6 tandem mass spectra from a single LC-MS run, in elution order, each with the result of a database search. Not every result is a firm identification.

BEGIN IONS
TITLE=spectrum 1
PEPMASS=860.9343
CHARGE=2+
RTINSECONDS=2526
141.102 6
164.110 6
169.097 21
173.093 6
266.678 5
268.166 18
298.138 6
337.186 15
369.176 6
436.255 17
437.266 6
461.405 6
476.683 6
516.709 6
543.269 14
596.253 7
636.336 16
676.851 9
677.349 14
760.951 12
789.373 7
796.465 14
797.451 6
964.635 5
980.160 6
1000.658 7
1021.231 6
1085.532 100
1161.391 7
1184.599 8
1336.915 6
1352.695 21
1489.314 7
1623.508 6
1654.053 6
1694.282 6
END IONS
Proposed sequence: AEPAPAVPQAAGSGGPTSR
P(correct): 90%
Elemental formula: C72H117N23O26
Theoretical neutral mass: 1719.8540 Da
Share of listed intensity explained: 68%
Cleavage: one end was not made by the enzyme
Ions assigned: y(12) at 1085.532 | int PA at 169.097 | y(15) at 1352.695 | int PAV at 268.166 | int PAPAV at 436.255 | b(7) at 636.336 | int PAPA at 337.186 | y(15)++ isotope at 677.349 | y(12)++ at 543.269 | y(15)++ at 676.851 | y(13) at 1184.599 | y(9) at 789.373 | b(3) at 298.138 | a(2) at 173.093 | b(4) at 369.176 | int PA-CO at 141.102

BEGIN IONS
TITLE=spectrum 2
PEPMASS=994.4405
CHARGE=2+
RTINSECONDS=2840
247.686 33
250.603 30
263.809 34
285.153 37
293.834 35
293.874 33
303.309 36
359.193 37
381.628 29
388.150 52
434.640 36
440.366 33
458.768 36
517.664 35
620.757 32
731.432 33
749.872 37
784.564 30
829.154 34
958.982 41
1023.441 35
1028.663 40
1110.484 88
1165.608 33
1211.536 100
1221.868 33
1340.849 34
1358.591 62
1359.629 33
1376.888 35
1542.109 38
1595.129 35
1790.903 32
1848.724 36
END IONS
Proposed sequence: SENGLEFTSSGSANTET[Formyl]TK
P(correct): 10%
Competing matches: SENGLEFTSSGSANTETT[Formyl]K, probability 10%; SENGLEFTSSGSANT[Formyl]ETTK, probability 5%; SENGLEFTSSGS[Formyl]ANTETTK, probability 5%
The doubt is over which residue is modified.
Ions assigned under the best match: y(12) at 1211.536 | y(11) at 1110.484 | y(13) at 1358.591 | b(4) at 388.150 | y(3)-H2O at 359.193 | int NGL at 285.153 | y(10) at 1023.441

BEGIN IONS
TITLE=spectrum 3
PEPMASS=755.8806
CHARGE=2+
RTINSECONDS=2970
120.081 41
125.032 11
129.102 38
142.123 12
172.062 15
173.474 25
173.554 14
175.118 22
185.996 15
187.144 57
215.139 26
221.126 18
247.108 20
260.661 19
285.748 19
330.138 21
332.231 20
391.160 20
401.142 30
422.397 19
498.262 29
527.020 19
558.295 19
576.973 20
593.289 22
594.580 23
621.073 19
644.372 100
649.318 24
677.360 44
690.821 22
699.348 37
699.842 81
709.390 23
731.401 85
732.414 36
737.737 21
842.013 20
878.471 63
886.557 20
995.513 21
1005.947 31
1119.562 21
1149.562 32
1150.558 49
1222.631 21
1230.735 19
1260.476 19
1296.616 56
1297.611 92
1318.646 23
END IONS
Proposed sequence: LTFD[Dehydrated]SSFSPNTGKK
P(correct): 75%
Competing matches: LTFDS[Dehydrated]SFSPNTGKK, probability 5%; LTFDSS[Dehydrated]FSPNTGKK, probability 5%
The doubt is over which residue is modified.
Ions assigned under the best match: y(6) at 644.372 | y(7) at 731.401 | y(8) at 878.471 | a(2) at 187.144 | y(12) at 1296.616 | immonium F at 120.081 | y(1)-H2O at 129.102 | y(13)++ at 699.348 | y(11) at 1149.562 | b(2) at 215.139 | y(13)-NH3++ at 690.821 | y(3) at 332.231

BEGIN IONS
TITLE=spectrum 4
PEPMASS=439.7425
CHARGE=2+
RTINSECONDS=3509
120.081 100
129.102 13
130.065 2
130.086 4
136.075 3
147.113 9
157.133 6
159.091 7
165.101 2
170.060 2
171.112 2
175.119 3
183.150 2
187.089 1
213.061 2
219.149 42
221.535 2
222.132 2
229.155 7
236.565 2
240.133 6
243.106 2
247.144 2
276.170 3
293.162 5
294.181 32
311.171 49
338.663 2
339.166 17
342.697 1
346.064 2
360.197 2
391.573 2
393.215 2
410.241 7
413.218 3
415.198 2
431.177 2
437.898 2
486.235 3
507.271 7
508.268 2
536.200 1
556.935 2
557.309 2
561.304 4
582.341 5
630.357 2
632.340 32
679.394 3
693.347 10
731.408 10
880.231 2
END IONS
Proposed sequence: FVAD[Dehydrated]GIFK
P(correct): 85%
Elemental formula: C44H63N9O10
Theoretical neutral mass: 877.4698 Da
Share of listed intensity explained: 62%
Ions assigned: immonium F at 120.081 | a(2) at 219.149 | y(2) at 294.181 | y(6) at 632.340 | int AD[Dehydrated]GI at 339.166 | y(1)-H2O at 129.102 | y(7) at 731.408 | y(1) at 147.113 | y(5) at 561.304 | y(1)-NH3 at 130.086 | y(2)-H2O at 276.170 | b(2) at 247.144 | int VA at 171.112 | b(4) at 415.198

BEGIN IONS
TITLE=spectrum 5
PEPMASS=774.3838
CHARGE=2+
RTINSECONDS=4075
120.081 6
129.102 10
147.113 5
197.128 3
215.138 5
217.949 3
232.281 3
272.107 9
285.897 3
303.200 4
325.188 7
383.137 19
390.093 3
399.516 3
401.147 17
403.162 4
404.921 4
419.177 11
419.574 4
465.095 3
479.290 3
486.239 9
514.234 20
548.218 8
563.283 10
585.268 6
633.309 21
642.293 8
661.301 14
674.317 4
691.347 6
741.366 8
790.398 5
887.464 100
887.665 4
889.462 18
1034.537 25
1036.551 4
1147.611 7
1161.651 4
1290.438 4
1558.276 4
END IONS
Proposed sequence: C[Pyro-carbamidomethyl]KELFPVQMEGVK
P(correct): 75%
Ions assigned: y(8) at 887.464 | y(9) at 1034.537 | a(5) at 633.309 | b(4) at 514.234 | b(3)-H2O at 383.137 | b(3) at 401.147 | b(5) at 661.301 | y(1)-H2O at 129.102 | y(5) at 563.283 | b(2) at 272.107 | a(4) at 486.239 | int PVQMEG at 642.293 | y(10) at 1147.611 | int PVQ at 325.188 | int PVQME at 585.268 | immonium F at 120.081 | y(6) at 691.347 | y(1) at 147.113 | y(7) at 790.398 | y(3) at 303.200 | y(6)-NH3 at 674.317 | int PV at 197.128

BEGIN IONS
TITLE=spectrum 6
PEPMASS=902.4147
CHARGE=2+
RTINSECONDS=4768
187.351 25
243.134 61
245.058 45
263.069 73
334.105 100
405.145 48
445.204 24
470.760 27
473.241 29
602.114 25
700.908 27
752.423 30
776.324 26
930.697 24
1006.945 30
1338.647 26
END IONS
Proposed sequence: [Formyl]-SM[Oxidation]AASGNLGHTPFLDEL
P(correct): 40%
Ions assigned: b(3) at 334.105 | b(2) at 263.069 | y(2)-H2O at 243.134 | b(4) at 405.145 | b(2)-H2O at 245.058 | int PFLD at 473.241 | b(8) at 776.324

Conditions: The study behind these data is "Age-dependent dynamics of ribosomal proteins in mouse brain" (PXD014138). Sample: Mus musculus. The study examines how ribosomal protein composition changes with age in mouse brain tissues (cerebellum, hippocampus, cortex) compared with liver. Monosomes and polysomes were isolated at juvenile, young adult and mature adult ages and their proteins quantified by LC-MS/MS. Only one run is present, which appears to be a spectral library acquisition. Recorded for this sample: strain: CD-1 IGS. Proteolytic enzyme: trypsin. Acquisition instrument: Orbitrap Fusion.